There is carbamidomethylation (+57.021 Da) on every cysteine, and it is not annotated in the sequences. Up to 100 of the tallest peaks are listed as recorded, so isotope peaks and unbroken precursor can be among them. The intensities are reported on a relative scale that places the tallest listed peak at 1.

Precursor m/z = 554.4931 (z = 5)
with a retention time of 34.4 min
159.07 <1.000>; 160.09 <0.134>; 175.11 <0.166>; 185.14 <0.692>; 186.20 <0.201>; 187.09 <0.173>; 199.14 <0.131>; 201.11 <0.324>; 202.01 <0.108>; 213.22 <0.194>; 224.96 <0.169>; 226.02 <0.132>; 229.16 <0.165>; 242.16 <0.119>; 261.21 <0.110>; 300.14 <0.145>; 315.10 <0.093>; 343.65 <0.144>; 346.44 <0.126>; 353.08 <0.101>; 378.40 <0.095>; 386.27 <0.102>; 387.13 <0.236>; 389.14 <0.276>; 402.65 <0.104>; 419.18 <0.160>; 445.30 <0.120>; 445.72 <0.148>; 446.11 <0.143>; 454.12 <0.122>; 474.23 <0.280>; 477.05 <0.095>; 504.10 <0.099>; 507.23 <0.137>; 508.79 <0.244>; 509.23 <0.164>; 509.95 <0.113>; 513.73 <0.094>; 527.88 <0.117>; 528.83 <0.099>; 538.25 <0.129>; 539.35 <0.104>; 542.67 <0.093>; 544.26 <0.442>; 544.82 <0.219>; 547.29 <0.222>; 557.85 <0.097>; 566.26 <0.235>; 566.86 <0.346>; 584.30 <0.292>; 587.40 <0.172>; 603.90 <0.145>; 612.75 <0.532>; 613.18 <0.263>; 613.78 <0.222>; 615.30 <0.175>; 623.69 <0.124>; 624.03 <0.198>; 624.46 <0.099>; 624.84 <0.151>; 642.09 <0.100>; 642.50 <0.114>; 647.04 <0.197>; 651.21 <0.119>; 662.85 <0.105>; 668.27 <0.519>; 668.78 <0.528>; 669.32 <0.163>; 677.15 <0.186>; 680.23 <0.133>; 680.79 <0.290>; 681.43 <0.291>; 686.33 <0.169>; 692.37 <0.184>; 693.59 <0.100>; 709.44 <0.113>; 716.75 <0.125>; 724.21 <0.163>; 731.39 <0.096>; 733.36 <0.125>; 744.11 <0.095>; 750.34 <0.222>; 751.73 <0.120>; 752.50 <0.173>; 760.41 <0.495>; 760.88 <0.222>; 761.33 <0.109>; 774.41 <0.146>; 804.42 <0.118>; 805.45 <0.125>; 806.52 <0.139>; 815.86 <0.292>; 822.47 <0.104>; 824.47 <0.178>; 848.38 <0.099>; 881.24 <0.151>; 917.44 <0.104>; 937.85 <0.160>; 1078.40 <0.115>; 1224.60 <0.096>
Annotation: a2 159.07, y1 175.11, b3 315.10, y12²⁺ 760.41, y13²⁺ 824.47, y14²⁺ 881.24
Likeliest peptide: SVQSHKDLILQCLDDKDESIRLR, 99%
PTMs: only the fixed ones
Monoisotopic mass: 2767.4287 Da
Precursor error: +0.2 ppm
Explained intensity: 11%
Bond coverage: 5 of 22
From protein: AP-3 complex subunit delta-1 (AP3D1, O14617)
Protein's organism: Homo sapiens
Neutral mass: 2767.429 Da

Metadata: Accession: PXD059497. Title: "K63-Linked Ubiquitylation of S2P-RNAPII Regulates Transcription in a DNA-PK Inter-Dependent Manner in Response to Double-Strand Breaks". Biological source: Homo sapiens. Sample details: strain: U2OS; material: cell lysate immunoprecipitate; treatment: neocarzinostatin; time: 2 h; antibody: control IgG; extract: immunoprecipitation, on-bead digestion. The peptides result from digestion with trypsin. MS/MS on Orbitrap Fusion Lumos, fragmentation by HCD. Low-resolution MS/MS; allow 0.5 m/z on fragment masses.